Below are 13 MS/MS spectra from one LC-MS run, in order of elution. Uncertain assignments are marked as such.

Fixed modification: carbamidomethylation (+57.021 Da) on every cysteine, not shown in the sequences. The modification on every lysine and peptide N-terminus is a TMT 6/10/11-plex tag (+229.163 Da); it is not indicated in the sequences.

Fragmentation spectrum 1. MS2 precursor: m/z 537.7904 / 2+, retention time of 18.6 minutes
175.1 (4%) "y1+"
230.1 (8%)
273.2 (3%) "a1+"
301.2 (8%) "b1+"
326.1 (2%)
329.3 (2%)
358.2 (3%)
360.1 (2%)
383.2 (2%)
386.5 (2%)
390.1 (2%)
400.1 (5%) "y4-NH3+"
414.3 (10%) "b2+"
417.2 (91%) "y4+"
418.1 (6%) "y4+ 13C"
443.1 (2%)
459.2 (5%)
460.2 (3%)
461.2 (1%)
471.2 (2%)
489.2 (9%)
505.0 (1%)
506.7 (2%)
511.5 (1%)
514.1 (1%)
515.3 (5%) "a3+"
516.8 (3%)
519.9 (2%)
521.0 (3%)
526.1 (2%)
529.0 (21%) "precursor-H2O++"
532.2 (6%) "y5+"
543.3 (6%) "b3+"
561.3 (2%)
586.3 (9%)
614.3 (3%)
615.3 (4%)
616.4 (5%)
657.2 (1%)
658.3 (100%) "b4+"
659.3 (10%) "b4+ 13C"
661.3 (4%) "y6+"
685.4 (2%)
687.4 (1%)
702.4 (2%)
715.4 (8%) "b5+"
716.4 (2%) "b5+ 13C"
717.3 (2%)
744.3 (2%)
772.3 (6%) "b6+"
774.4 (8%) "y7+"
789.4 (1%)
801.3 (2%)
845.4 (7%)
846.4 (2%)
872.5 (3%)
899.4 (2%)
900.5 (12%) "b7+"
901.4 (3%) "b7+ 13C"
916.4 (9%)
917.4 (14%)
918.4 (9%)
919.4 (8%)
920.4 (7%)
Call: ALEDGGQR - confident, 99%
PTMs: only the fixed ones
Monoisotopic mass: 1073.5668 Da
Order taken from the database: none

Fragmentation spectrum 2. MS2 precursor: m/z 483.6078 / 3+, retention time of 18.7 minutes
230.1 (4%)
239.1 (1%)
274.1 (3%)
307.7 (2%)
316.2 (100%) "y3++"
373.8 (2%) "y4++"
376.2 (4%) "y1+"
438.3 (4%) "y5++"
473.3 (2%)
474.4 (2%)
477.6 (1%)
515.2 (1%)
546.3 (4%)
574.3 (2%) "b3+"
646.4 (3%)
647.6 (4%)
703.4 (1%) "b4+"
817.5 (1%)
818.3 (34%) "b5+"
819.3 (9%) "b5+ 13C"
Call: QSEEDVRK - confident, 99%
PTMs: only the fixed ones
Monoisotopic mass: 1447.8037 Da
Order taken from the database: Q1-E3, V6-R7

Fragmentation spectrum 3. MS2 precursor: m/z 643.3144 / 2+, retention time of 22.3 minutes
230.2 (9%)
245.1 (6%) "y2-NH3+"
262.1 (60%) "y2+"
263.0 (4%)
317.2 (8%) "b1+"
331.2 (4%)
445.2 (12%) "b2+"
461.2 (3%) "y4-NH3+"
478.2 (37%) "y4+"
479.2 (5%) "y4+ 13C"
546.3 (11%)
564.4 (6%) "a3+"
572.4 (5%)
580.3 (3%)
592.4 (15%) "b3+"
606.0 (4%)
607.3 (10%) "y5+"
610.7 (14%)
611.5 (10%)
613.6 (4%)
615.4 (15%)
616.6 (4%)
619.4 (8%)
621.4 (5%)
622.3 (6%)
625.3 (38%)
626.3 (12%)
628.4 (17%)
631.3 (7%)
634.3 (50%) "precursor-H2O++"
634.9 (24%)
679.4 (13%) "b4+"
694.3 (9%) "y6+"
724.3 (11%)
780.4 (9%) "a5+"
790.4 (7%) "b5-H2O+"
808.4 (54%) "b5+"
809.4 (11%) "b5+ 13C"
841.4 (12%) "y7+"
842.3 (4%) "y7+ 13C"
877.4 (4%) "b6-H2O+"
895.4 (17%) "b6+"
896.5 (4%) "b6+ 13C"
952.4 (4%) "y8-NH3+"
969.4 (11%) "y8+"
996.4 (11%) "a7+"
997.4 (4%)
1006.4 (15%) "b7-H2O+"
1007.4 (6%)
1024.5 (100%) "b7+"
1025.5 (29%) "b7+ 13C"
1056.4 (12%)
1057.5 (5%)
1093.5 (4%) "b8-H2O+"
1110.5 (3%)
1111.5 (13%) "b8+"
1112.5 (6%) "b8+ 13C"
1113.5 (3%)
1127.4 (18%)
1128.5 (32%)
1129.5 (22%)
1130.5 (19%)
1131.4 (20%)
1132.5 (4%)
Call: SQFSESESR - confident, 99%
PTMs: only the fixed ones
Monoisotopic mass: 1284.6149 Da
Order taken from the database: none

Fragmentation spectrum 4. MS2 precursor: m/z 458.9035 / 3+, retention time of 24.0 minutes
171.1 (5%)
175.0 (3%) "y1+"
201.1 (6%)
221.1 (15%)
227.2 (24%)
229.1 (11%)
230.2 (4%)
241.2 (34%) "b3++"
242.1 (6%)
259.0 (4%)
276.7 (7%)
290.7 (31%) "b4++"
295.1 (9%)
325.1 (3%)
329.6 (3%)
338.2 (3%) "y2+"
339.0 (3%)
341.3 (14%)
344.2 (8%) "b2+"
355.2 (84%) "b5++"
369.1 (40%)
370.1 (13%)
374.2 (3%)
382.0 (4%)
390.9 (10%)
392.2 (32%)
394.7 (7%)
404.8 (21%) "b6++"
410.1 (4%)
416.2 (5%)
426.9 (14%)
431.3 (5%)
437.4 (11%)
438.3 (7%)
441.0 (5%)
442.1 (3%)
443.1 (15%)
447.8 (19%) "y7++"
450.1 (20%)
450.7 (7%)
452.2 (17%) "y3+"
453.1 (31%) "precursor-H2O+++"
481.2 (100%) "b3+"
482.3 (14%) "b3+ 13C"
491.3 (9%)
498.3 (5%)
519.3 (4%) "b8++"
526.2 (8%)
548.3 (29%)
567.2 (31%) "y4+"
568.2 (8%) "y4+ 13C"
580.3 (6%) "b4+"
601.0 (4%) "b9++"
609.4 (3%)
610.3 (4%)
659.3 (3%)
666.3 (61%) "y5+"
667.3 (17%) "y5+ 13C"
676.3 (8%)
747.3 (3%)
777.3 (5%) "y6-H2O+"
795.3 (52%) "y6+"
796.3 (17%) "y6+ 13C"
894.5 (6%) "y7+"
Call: GGHVEVDNYR - confident, 99%
PTMs: only the fixed ones
Monoisotopic mass: 1373.6891 Da
Order taken from the database: G1-G2

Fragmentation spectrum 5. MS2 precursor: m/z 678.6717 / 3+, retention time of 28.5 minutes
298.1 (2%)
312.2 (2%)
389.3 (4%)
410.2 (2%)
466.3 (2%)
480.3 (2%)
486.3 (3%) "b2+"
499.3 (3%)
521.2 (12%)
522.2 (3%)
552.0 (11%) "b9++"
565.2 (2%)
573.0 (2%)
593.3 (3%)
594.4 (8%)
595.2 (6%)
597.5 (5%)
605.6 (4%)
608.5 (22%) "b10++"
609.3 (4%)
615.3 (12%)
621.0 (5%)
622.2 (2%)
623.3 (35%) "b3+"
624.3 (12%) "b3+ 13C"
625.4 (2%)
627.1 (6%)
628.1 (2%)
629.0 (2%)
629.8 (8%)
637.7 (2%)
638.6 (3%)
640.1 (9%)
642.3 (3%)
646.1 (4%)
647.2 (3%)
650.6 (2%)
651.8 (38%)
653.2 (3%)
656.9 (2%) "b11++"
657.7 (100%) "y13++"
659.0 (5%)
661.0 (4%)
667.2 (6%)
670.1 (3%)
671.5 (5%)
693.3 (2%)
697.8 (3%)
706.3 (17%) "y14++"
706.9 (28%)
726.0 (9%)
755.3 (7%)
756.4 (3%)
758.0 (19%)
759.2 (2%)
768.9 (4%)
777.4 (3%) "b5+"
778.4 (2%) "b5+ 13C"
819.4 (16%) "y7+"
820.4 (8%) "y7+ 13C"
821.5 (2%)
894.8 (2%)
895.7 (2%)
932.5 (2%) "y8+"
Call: QQHPGPGGNIPAEM(ox)EAR - confident, 99%
PTMs: oxidation on M14
Monoisotopic mass: 2032.9952 Da
Order taken from the database: Q1-Q2, P6-N9, A12-R17

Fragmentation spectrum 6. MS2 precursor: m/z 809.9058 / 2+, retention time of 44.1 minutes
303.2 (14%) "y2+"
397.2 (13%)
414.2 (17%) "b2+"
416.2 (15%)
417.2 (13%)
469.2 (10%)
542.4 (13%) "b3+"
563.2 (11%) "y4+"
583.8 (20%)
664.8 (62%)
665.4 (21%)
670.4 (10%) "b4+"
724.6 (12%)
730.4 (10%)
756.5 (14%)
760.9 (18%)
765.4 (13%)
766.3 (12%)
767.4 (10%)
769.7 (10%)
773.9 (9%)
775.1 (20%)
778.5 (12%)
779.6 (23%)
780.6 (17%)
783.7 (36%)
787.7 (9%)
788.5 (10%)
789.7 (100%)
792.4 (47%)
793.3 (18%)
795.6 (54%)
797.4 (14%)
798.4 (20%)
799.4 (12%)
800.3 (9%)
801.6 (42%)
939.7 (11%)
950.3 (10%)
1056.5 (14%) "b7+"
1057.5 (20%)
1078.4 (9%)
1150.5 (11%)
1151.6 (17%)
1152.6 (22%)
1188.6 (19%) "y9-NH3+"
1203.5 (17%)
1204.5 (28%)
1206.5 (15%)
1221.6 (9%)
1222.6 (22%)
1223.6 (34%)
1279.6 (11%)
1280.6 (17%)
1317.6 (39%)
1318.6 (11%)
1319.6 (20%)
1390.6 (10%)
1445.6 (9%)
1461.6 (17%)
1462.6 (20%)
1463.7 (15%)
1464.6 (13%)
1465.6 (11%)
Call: ALQQEQEMEQR - fairly confident, 90%
PTMs: only the fixed ones
Monoisotopic mass: 1617.7984 Da
Order taken from the database: A1-L2, E5-E7, M8-E9, Q10-R11

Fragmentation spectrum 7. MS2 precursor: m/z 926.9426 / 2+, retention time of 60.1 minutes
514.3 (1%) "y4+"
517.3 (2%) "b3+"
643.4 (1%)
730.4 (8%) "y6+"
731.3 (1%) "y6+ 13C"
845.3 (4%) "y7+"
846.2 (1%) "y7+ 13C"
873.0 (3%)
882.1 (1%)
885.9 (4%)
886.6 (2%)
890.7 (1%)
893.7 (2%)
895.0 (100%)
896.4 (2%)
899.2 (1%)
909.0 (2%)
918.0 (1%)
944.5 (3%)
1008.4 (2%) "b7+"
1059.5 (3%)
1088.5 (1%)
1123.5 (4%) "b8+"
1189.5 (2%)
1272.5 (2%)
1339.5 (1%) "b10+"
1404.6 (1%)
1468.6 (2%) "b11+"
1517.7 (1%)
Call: TSVM(ox)TQDDSEELPR - fairly confident, 90%
PTMs: oxidation on M4
Monoisotopic mass: 1851.8723 Da
Order taken from the database: T1-V3, M4-D7, S9-E10, L12-R14

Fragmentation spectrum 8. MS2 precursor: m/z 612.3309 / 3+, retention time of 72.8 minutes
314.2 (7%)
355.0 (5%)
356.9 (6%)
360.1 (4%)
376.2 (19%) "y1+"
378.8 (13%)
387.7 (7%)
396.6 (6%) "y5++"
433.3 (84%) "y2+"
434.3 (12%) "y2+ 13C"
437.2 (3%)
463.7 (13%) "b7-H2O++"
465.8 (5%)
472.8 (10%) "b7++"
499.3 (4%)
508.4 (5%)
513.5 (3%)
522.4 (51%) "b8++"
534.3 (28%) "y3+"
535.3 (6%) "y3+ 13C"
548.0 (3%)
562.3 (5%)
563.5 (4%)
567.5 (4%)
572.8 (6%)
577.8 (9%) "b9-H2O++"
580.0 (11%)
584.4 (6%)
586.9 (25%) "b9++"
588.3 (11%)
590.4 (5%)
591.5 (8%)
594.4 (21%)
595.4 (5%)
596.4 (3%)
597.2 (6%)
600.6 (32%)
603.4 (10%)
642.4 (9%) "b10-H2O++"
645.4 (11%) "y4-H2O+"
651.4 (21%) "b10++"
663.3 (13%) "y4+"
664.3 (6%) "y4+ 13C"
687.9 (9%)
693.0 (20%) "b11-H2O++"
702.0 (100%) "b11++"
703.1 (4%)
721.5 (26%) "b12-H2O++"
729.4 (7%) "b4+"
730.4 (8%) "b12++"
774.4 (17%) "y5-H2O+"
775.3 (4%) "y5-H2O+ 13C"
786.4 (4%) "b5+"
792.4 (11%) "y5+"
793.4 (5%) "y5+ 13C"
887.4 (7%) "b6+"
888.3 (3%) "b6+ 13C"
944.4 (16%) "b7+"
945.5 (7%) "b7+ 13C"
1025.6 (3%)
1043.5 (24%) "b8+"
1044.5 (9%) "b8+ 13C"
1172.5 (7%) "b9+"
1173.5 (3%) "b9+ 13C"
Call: IQEEGTGVEETGK - confident, 99%
PTMs: only the fixed ones
Monoisotopic mass: 1833.9726 Da
Order taken from the database: I1-E4

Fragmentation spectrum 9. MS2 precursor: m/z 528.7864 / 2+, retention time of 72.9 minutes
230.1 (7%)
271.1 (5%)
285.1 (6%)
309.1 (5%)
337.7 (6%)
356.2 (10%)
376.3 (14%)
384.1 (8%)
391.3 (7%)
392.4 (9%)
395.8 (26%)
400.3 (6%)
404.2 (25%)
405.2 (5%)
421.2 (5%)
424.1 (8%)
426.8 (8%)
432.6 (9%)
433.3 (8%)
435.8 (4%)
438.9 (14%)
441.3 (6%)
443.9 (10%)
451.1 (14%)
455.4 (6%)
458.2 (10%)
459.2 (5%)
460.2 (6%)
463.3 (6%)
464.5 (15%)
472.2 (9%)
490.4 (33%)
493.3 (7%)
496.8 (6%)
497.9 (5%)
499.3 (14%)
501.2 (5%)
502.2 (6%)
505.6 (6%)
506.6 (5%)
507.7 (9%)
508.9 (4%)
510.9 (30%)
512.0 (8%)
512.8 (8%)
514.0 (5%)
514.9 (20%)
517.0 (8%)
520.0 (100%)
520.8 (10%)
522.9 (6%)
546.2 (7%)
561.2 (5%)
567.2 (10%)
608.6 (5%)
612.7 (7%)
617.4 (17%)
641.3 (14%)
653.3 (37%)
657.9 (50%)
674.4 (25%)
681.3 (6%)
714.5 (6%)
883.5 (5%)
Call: none found

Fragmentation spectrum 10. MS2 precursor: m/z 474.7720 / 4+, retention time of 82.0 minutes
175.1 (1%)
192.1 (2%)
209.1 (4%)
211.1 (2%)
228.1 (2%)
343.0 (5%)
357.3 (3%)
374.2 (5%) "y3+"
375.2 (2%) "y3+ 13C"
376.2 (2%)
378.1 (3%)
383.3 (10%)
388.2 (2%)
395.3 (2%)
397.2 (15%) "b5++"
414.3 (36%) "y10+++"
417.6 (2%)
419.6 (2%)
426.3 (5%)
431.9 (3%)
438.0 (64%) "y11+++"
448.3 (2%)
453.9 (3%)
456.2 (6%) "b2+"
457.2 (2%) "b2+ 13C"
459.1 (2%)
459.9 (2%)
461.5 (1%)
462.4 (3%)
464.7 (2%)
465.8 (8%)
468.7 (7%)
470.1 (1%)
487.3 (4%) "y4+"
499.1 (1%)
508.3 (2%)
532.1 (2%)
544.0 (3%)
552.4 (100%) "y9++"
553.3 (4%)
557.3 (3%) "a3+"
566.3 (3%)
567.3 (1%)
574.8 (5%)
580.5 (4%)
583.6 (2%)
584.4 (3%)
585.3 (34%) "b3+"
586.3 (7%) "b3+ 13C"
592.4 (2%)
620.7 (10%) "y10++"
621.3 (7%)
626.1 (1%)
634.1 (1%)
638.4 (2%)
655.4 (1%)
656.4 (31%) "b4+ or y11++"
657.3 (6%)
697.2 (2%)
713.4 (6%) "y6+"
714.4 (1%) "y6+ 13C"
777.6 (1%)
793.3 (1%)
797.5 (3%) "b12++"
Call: LLEAHYARPEIAQR - confident, 99%
PTMs: only the fixed ones
Monoisotopic mass: 1895.0580 Da
Order taken from the database: L1-L2, Y6-R8, P9-E10, Q13-R14

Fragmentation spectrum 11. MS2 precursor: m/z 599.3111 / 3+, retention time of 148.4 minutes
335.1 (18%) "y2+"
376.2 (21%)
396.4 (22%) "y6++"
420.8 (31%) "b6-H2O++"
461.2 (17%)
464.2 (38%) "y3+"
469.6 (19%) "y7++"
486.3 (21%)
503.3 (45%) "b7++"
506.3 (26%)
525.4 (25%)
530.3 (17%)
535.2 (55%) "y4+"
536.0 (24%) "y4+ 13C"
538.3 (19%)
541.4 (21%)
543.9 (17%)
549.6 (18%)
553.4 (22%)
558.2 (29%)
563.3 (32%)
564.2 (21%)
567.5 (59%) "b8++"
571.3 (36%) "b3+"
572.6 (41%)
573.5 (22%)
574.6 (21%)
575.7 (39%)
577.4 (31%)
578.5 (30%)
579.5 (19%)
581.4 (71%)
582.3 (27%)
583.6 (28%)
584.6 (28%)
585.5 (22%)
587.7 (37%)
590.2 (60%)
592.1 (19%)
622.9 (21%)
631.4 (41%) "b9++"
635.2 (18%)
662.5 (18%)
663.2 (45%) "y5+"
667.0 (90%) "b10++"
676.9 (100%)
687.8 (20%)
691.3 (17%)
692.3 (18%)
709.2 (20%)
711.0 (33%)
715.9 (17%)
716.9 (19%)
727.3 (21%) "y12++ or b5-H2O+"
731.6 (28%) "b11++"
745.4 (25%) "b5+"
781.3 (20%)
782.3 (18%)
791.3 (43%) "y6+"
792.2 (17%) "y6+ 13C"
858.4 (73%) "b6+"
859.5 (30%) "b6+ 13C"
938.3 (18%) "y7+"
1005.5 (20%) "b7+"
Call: IVESSLFQQAECR - confident, 99%
PTMs: only the fixed ones
Monoisotopic mass: 1794.9137 Da
Order taken from the database: I1-E3, C12-R13

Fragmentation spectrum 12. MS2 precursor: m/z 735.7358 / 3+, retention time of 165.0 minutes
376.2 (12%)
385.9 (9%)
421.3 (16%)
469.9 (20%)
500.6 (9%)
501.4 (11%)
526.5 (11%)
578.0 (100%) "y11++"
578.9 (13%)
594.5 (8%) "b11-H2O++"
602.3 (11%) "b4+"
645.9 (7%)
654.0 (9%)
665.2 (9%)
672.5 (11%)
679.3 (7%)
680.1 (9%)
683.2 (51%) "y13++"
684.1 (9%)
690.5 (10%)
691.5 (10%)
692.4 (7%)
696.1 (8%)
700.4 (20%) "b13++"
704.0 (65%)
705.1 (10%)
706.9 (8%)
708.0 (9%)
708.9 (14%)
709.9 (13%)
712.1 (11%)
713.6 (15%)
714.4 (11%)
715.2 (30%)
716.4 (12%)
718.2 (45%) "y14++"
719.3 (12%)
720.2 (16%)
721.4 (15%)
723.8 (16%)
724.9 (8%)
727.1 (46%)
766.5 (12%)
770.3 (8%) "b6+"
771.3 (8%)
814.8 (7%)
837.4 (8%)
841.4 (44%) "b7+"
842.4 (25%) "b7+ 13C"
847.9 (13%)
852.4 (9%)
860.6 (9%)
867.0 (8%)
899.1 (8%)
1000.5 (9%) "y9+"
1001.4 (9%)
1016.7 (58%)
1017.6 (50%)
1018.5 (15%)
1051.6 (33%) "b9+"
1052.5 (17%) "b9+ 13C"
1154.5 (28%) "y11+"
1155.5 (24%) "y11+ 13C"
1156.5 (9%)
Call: TGDVPAAPLPGPPNITMATR - fairly confident, 90%
PTMs: only the fixed ones
Monoisotopic mass: 2204.1826 Da
Order taken from the database: T1-V4, P5-A6, P8-L9, P10-G11, N14-R20

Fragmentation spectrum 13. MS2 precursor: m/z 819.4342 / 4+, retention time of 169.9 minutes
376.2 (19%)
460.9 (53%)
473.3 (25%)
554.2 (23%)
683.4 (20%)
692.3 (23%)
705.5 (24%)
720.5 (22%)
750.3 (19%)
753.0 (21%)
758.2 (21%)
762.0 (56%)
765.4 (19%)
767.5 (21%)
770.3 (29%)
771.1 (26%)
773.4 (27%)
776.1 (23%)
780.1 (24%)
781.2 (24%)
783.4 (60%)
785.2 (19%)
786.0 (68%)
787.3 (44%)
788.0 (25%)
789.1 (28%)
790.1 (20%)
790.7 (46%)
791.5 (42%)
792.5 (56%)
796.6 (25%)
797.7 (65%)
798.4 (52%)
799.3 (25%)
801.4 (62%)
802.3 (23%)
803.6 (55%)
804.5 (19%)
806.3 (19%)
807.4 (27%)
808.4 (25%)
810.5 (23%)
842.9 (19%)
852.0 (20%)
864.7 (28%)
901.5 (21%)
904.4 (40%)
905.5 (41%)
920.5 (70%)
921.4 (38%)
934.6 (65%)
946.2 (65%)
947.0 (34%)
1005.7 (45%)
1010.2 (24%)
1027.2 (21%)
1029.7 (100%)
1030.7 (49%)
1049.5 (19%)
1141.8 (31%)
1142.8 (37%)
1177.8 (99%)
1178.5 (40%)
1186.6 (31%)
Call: none found

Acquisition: Sample: Mus musculus. The digesting enzyme was trypsin. Fragmentation by CID; spectra measured on Orbitrap Fusion Lumos. Fragment tolerance: 0.5 m/z.